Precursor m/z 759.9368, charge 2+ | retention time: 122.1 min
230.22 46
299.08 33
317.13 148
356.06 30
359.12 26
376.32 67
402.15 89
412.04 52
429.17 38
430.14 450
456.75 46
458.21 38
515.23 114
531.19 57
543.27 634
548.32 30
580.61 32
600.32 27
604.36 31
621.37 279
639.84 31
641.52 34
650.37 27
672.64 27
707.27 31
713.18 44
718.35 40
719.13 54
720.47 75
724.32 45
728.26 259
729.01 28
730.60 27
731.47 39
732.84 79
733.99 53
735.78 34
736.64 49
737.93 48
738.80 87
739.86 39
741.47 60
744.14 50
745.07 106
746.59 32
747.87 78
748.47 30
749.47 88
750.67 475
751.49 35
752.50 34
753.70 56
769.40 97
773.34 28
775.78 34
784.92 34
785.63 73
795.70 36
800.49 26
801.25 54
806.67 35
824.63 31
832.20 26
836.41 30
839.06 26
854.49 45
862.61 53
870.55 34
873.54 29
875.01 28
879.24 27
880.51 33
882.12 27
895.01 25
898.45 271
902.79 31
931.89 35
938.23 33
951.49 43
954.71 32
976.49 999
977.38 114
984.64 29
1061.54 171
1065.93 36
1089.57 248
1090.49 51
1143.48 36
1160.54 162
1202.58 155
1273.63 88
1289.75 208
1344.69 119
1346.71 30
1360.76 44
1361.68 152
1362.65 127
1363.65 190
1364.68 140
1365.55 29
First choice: [+229.1629]-SIIPEEYVLAR
P(correct): 99%
Mods: a TMT 6/10/11-plex tag on the N-terminus
Molecular formula: C67[13C]4H116N15[15N]O20
Theoretical neutral mass: 1517.8656 Da
Explained intensity: 54%
Backbone bonds with an ion: 9 of 10
Observed mass: 1517.859 Da
What each peak is:
359.12: y3
458.21: y4
621.37: y5
976.49: y8
1089.57: y9
1202.58: y10
317.13: b1
430.14: b2
543.27: b3
769.40: b5
898.45: b6
1061.54: b7
1160.54: b8
1273.63: b9
1344.69: b10
604.36: y5-NH3
880.51: b6-H2O
402.15: a2
515.23: a3
750.67: p-H2O++
977.38: y8 M+1
1090.49: y9 M+1

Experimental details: The sample was taken from Homo sapiens. Brain capillaries lysed in DDM buffer, sonicated, reduced/alkylated, TCA-precipitated, LysC/trypsin digested, TMT 10-plex labelled, pooled, high-pH reversed-phase fractionated into 8 fractions; LC-MS2/MS3 on Orbitrap Fusion. Digested with trypsin. Instrument: Orbitrap Fusion, CID. The fragment scans are low resolution (about ±0.5 m/z).